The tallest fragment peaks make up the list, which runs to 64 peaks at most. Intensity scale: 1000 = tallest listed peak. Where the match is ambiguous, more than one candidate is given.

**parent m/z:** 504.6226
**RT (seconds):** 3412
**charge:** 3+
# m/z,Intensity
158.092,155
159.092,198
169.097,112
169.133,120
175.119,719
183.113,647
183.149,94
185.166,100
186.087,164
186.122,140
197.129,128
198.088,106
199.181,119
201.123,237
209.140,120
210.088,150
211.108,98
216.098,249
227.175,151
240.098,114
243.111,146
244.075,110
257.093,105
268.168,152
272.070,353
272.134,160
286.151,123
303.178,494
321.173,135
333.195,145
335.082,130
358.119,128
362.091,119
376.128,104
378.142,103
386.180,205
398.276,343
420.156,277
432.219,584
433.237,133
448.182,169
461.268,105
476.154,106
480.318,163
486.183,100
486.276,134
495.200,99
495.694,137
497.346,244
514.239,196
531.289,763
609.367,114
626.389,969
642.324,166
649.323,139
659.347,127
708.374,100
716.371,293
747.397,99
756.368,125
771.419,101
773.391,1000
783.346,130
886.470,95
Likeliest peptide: (+57.02)-KVIVEIGGQVEQR (80%) or K(+57.02)VIVEIGGQVEQR (5%)
Neutral mass: 1510.846 Da
Assignments (first sequence):
ion	m/z
y1-NH3	158.092
y1	175.119
int. GQ	186.087
b1	186.122
int. GGQ	243.111
b2-NH3	268.168
y2-NH3	286.151
y2	303.178
y5-H2O(2+)	321.173
b3	398.276
y3	432.219
b4-NH3	480.318
b4	497.346
y4	531.289
b5-NH3	609.367
b5	626.389
y5-NH3	642.324
y5	659.347
y6	716.371
y7-NH3	756.368
y7	773.391
y8	886.470

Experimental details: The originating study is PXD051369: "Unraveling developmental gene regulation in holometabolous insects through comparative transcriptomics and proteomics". Sampled organism(s): Bombyx mori. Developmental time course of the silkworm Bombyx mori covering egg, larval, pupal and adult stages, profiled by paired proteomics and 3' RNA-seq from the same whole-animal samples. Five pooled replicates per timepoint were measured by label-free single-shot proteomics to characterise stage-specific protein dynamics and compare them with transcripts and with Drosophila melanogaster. The digest was prepared with trypsin. The fragmentation method was HCD, and the measurements were made on Orbitrap Exploris 480.